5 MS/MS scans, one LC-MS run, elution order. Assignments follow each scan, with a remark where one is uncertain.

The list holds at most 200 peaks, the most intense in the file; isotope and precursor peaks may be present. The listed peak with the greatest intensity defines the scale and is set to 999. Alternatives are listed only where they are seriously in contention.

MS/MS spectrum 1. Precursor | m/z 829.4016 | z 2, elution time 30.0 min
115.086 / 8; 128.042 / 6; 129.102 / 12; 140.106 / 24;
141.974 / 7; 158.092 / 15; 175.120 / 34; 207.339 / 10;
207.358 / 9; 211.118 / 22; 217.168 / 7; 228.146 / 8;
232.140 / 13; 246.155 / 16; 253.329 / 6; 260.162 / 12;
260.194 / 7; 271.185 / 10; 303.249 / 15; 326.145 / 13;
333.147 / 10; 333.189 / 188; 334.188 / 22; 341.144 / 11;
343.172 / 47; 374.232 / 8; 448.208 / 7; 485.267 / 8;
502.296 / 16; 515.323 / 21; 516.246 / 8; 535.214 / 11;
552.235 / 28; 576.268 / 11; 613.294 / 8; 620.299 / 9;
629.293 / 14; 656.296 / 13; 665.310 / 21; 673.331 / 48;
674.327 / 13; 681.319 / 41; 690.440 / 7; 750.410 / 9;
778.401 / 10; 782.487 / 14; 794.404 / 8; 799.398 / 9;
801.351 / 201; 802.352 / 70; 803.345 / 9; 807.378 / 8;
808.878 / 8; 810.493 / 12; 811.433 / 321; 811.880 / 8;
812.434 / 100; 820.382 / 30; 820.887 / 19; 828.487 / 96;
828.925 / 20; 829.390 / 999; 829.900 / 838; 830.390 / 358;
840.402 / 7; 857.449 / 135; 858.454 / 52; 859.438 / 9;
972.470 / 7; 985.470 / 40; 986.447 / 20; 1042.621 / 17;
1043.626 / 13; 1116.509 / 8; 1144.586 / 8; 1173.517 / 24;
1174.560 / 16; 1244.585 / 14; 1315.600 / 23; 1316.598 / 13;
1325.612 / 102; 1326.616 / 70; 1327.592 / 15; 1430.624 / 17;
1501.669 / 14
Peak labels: b9 (801.351), y3 (333.189), y8 (857.449), b14 (1325.612), b9 iso1 (802.352), b14 iso1 (1326.616), y8 iso1 (858.454), y7 (673.331), b3 (343.172), b10 (985.470), y1 (175.120), precursor-H2O²⁺ (820.382), y14 (1315.600), b2-NH3 (211.118), precursor-H2O²⁺ iso1 (820.887), y15 (1430.624), y1-NH3 (158.092), b7 (629.293), y13 (1244.585), b3-NH3 (326.145), y2 (232.140), y7-NH3 (656.296), y14 iso1 (1316.598), internal PGAD (341.144), y6 (576.268), y11 (1116.509), b2 (228.146), y9 (972.470), y4 (448.208)
Proposed peptides:
1. ARDAAGSGDK(prop)PGADTGR, probable, 90%
Formula: C65H108N24O27; Organism: Homo sapiens; Observed mass: 1656.789 Da; Residues the ladder does not order: A1-R2, A5-G6, G12-A13

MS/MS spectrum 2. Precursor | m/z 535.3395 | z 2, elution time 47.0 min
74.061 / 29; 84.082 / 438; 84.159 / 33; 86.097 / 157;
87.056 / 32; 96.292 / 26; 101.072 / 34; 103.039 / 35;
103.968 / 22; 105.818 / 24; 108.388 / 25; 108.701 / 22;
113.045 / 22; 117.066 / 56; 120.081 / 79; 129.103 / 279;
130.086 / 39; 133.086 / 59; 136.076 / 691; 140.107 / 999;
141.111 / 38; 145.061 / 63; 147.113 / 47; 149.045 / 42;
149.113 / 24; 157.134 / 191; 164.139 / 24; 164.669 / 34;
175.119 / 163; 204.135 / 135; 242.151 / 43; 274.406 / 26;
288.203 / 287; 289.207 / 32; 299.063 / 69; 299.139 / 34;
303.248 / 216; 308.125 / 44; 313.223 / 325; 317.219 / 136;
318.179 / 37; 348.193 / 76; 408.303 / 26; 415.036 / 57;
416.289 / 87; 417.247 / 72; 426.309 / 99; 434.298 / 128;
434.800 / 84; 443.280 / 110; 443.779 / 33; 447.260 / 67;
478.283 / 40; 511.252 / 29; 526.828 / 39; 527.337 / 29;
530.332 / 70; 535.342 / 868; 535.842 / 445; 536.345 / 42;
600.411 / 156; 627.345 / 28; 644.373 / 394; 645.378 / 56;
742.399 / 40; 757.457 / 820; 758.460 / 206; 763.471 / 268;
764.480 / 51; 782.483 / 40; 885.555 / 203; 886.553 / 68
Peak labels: precursor²⁺ (535.342), y6 (757.457), precursor²⁺ iso1 (535.842), imm. K-NH3 (84.082), y5 (644.373), b2 (313.223), y2 (288.203), y6 iso1 (758.460), y7 (885.555), a1 (157.134), y1 (175.119), imm. L/I (86.097), y7²⁺ (443.280), b3 (426.309), y3 (417.247), y4 (530.332), y7 iso1 (886.553), y5 iso1 (645.378), precursor²⁺ iso2 (536.345), b6 (782.483), precursor-NH3²⁺ (526.828), y7²⁺ iso1 (443.779), y2 iso1 (289.207), imm. N (87.056), y5-NH3 (627.345), b3-H2O (408.303)
Proposed peptides:
1. K(prop)KINLELR, probable, 85%
Formula: C48H88N14O13; Organism: Homo sapiens; Observed mass: 1068.664 Da; Residues the ladder does not order: none

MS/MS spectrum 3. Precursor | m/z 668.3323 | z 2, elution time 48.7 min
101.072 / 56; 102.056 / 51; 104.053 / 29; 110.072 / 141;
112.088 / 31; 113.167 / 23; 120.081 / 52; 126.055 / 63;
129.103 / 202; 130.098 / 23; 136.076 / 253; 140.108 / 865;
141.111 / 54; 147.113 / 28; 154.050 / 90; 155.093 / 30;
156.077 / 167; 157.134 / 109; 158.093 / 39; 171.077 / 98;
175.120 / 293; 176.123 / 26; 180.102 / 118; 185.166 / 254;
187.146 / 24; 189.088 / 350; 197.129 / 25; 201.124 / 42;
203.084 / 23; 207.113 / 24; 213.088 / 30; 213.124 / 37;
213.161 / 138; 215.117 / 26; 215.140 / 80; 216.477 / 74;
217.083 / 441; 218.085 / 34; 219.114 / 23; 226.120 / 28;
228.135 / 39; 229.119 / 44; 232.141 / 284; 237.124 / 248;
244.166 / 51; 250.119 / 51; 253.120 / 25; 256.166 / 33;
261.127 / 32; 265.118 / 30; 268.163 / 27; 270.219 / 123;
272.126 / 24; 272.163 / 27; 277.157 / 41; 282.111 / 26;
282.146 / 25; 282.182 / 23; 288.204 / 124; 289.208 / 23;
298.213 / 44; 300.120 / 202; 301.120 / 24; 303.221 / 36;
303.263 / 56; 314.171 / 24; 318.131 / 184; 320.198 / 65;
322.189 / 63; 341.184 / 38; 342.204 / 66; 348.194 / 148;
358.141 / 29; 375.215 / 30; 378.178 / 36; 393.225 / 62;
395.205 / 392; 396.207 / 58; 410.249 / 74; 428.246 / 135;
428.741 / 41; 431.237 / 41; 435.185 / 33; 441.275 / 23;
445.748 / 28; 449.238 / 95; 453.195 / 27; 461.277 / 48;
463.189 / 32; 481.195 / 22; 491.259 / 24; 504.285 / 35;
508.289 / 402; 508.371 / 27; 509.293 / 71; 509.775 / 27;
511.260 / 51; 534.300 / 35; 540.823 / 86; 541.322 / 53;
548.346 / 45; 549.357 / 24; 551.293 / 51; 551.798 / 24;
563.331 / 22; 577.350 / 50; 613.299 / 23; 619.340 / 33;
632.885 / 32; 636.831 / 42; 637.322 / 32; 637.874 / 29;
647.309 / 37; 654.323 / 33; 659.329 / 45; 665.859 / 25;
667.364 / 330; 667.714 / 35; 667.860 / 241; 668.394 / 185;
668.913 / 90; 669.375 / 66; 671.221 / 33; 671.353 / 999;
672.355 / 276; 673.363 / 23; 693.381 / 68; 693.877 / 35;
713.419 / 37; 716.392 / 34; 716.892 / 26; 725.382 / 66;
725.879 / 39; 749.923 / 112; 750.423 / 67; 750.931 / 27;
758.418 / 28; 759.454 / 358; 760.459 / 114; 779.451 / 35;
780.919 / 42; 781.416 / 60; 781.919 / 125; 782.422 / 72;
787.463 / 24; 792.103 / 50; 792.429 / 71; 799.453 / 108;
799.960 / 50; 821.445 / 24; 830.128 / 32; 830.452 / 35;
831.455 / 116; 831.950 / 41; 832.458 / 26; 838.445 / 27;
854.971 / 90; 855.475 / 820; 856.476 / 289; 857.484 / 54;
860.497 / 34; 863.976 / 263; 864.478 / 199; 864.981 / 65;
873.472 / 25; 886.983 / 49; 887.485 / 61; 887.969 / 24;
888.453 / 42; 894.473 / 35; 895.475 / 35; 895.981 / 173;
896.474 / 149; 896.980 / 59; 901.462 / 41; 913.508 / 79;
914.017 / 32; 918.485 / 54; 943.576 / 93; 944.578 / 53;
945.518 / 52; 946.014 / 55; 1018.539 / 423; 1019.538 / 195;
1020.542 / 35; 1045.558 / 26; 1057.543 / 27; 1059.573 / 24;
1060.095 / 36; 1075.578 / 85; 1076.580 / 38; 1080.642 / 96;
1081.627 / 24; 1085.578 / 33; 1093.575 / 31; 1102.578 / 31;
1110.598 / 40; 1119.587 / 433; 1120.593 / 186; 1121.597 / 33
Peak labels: y5 (671.353), y6 (855.475), b2 (217.083), y8 (1119.587), y7 (1018.539), y4 (508.289), y3 (395.205), a2 (189.088), y1 (175.120), y6 iso1 (856.476), y2 (232.141), y5 iso1 (672.355), imm. Y (136.076), internal TY-CO (237.124), b3-H2O (300.120), y7 iso1 (1019.538), y8 iso1 (1120.593), b3 (318.131), internal YK(prop) (348.194), internal TYK(prop) (449.238), y4 iso1 (509.293), internal YK(prop)-CO (320.198), y3 iso1 (396.207), y6 iso2 (857.484), internal YK(prop)Y (511.260), y8-H2O²⁺ (551.293), imm. E (102.056), internal K(prop)YL (461.277), precursor-H2O²⁺ (659.329), internal YL (277.157), y1-NH3 (158.093), b5-H2O (647.309), y3-NH3 (378.178), y7 iso2 (1020.542), b2 iso1 (218.085), y5-NH3 (654.323), y8 iso2 (1121.597), b4-H2O (463.189), imm. R-NH3 (112.088), internal TY (265.118), y7²⁺ (509.775), y6-NH3 (838.445), y2-NH3 (215.117), y1 iso1 (176.123), y4-NH3 (491.259), y8-H2O²⁺ iso1 (551.798), y5 iso2 (673.363), b4 (481.195)
Proposed peptides:
1. SETYK(prop)YLYGR, probable, 90%
Formula: C62H90N14O19; Organism: Homo sapiens; Observed mass: 1334.650 Da; Residues the ladder does not order: S1-E2

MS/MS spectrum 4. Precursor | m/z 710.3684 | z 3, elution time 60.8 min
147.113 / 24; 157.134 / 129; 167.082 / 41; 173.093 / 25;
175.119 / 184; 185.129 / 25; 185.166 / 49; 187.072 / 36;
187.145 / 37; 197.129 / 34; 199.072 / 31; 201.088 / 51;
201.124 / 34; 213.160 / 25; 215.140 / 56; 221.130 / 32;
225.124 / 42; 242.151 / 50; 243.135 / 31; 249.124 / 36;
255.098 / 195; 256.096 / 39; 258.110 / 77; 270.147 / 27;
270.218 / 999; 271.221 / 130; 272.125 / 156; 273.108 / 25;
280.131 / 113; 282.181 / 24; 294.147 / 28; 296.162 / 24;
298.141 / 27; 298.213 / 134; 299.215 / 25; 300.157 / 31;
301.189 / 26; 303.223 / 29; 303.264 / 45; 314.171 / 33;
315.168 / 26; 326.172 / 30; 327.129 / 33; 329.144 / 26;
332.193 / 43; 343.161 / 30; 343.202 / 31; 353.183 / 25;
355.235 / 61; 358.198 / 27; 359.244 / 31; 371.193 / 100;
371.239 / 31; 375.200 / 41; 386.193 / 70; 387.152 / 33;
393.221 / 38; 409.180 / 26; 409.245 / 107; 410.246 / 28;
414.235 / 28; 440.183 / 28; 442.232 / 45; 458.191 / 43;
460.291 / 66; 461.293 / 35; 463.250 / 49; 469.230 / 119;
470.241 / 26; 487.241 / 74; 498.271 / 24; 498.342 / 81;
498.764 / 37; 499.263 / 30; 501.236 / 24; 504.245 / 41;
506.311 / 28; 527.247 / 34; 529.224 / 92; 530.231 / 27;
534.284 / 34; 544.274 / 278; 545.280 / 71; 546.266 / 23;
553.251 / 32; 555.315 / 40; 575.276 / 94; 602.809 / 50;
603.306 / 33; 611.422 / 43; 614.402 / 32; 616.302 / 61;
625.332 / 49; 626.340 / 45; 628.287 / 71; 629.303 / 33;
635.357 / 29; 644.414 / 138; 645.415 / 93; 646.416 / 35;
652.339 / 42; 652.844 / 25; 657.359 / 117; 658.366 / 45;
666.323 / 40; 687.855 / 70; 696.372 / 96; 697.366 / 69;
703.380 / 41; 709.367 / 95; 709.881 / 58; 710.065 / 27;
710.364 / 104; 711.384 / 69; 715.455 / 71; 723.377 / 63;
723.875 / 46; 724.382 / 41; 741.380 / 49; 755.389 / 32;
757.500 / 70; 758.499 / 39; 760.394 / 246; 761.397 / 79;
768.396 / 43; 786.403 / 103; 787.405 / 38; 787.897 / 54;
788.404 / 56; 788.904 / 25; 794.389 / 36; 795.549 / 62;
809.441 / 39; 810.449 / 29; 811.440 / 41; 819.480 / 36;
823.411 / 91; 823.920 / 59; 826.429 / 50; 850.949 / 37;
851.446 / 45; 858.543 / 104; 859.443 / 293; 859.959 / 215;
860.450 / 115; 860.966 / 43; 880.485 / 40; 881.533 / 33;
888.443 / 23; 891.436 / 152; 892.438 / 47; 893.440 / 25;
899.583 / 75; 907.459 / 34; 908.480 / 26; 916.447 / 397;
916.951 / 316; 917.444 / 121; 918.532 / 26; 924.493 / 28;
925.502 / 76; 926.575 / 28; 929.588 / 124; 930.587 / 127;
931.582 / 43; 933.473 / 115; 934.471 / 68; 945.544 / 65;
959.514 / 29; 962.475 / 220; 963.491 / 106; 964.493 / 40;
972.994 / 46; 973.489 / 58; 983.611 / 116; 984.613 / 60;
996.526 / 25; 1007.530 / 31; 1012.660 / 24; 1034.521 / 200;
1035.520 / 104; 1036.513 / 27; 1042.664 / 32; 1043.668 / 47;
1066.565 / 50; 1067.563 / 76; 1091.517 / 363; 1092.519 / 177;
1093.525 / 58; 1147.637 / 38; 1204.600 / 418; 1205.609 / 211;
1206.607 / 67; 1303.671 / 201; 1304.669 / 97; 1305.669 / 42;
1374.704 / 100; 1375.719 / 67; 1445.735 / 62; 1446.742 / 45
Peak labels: a2 (270.218), y11 (1204.600), y18²⁺ (916.447), y10 (1091.517), y18²⁺ iso1 (916.951), y7 (760.394), y9 (962.475), y11 iso1 (1205.609), y12 (1303.671), y1 (175.119), y10 iso1 (1092.519), internal AEA (272.125), y8 (891.436), b2 (298.213), a2 iso1 (271.221), a1 (157.134), y18²⁺ iso2 (917.444), y13 (1374.704), internal IGEA (371.193), y12 iso1 (1304.669), y5 (575.276), y16²⁺ (823.411), y7 iso1 (761.397), internal GEA (258.110), b9 (925.502), y13²⁺ (687.855), y13 iso1 (1375.719), y11 iso2 (1206.607), y14²⁺ (723.377), y14 (1445.735), b3 (355.235), y16²⁺ iso1 (823.920), y10 iso2 (1093.525), y19²⁺ iso1 (973.489), y15²⁺ iso1 (788.404), internal IE-CO (215.140), y15²⁺ (787.897), internal EA (201.088), y11²⁺ (602.809), b8 (826.429), internal AAV (242.151), b9²⁺ (463.250), internal VI-CO (185.166), y8 iso1 (892.438), y19²⁺ (972.994), y14²⁺ iso1 (723.875), y14 iso1 (1446.742), y12²⁺ (652.339), internal IE-H2O (225.124), y12 iso2 (1305.669), y6 (703.380), y4 (504.245), y3 (375.200), y14²⁺ iso2 (724.382), b5 (555.315), internal GE (187.072), internal IEA (314.171), internal GEAE (387.152), y11²⁺ iso1 (603.306), b7 (755.389), internal IGE (300.157), internal IE (243.135), internal AEAA (343.161), b9-NH3 (908.480), y15²⁺ iso2 (788.904), internal VI (213.160), y12²⁺ iso1 (652.844), y8 iso2 (893.440), internal EA-CO (173.093), b2 iso1 (299.215), internal IEA-H2O (296.162), y10²⁺ (546.266)
Proposed peptides:
1. K(prop)IGEAEAAVIEAMGKAEAER, probable, 90%
Formula: C90H153N25O32S; Organism: Homo sapiens; Observed mass: 2128.083 Da; Residues the ladder does not order: A18-E19

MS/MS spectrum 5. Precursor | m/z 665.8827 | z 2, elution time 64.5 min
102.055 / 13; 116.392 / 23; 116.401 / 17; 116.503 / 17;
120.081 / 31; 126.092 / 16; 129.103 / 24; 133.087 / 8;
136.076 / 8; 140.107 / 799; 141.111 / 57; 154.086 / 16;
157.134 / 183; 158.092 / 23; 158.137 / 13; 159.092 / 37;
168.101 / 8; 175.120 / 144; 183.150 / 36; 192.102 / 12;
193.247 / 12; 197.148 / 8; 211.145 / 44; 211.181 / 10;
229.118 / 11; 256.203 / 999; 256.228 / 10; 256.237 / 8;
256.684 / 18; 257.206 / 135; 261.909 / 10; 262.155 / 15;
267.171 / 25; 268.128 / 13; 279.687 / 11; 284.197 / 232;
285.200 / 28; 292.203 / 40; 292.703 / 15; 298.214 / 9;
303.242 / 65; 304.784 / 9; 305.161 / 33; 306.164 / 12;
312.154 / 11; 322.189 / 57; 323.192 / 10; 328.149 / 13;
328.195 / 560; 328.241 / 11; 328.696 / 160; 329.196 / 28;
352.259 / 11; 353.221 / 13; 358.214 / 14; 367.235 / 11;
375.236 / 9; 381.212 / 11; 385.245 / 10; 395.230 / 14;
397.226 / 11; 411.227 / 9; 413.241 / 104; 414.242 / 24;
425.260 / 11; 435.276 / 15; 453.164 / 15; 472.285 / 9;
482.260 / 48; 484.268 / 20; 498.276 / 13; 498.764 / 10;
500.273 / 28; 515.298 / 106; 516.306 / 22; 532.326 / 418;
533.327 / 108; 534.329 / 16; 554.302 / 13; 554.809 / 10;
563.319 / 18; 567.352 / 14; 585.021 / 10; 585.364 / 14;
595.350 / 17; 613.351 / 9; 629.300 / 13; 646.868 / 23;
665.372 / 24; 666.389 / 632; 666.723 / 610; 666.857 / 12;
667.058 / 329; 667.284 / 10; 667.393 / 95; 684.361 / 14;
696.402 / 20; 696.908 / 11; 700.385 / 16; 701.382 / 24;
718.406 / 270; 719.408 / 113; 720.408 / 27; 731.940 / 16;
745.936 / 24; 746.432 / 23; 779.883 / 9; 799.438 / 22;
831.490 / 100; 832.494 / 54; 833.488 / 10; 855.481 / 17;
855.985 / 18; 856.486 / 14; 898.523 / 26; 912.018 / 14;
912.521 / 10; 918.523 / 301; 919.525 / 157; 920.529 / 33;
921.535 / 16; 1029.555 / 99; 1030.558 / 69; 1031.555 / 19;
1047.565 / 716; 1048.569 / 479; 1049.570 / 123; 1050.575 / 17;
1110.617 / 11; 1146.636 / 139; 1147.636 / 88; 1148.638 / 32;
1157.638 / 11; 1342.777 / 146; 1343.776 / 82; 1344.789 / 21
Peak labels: a2 (256.203), y8 (1047.565), y8 iso1 (1048.569), y4 (532.326), y7 (918.523), y5 (718.406), b2 (284.197), a1 (157.134), y7 iso1 (919.525), y1 (175.120), y9 (1146.636), y8 iso2 (1049.570), y5 iso1 (719.408), y4 iso1 (533.327), y4-NH3 (515.298), b3 (413.241), y6 (831.490), y8-H2O (1029.555), y9 iso1 (1147.636), y8-H2O iso1 (1030.558), y2 (322.189), y6 iso1 (832.494), b4-H2O (482.260), internal PI (211.145), imm. W (159.092), internal PI-CO (183.150), y2-NH3 (305.161), y7 iso2 (920.529), y9 iso2 (1148.638), imm. F (120.081), b4 (500.273), b2 iso1 (285.200), y5 iso2 (720.408), b2-NH3 (267.171), b3 iso1 (414.242), y5-NH3 (701.382), y1-NH3 (158.092), b6 (799.438), y4-NH3 iso1 (516.306), y8-H2O iso2 (1031.555), b5-H2O (595.350), y8 iso3 (1050.575), y7 iso3 (921.535), y4 iso2 (534.329), y3 (435.276), b3-H2O (395.230), internal PIF (358.214), a1 iso1 (158.137), imm. E (102.055), y2-NH3 iso1 (306.164), internal VE (229.118), internal LWP (397.226), a3 (385.245), y2 iso1 (323.192)
Proposed peptides:
1. K(prop)VESLWPIFR, favoured, 80%
2. (prop)-KVESLWPIFR, outside chance, 10%
Localization is not certain.
Organism: Homo sapiens; Observed mass: 1329.751 Da

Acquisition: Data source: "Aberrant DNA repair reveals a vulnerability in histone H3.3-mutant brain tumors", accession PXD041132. In terms of species, the sample is from Homo sapiens. Experimental condition: strain: U2OS; material: cells (histone gel bands from total extract). Cleavage enzyme: trypsin. The spectra come from Q Exactive HF, and fragmentation was by HCD.